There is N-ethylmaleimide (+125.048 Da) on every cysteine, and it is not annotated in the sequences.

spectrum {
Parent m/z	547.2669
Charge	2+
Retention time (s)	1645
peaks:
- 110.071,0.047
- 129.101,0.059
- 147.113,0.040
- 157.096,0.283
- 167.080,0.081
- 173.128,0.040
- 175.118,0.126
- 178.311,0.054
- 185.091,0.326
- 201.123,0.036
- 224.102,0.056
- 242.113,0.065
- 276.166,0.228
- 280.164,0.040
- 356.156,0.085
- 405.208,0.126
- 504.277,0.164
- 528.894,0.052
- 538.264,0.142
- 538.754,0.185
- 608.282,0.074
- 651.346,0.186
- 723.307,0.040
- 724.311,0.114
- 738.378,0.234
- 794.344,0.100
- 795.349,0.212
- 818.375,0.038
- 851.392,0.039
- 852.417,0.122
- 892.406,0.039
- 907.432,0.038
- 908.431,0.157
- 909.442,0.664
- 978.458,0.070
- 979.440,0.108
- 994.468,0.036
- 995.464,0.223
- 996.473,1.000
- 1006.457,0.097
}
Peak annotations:
175.118  y_1 +R
276.166  y_2 +T
405.208  y_3 +E
504.277  y_4 +V
651.346  y_5 +F
738.378  y_6 +S
852.417  y_7 +N
909.442  y_8 +G
996.473  y_9 +S
185.091  b_2 +PS
242.113  b_3 +G
356.156  b_4 +N
892.406  y_8-NH3
978.458  y_9-H2O
979.440  y_9-NH3
167.080  b_2-H2O
224.102  b_3-H2O
157.096  a_2
538.264  p-H2O^2+
538.754  p-NH3^2+
First choice: PSGNSFVETR (confident)
Molecular formula: C46H72N14O17
Mass error: -0.7 ppm
Bonds covered: 9 of 9
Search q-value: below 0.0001
Observed mass: 1092.519 Da
Peptide ends: one end was not made by the enzyme
Order not shown by the fragments: none

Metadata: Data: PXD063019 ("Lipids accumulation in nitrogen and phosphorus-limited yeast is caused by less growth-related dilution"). Organisms in this study: Yarrowia lipolytica and Rhodotorula toruloides. Recorded for this sample: strain: IFO0880; material: cells; method: label-free data-dependent acquisition, Orbitrap Fusion Lumos. Proteolytic enzyme: trypsin. These are HCD spectra.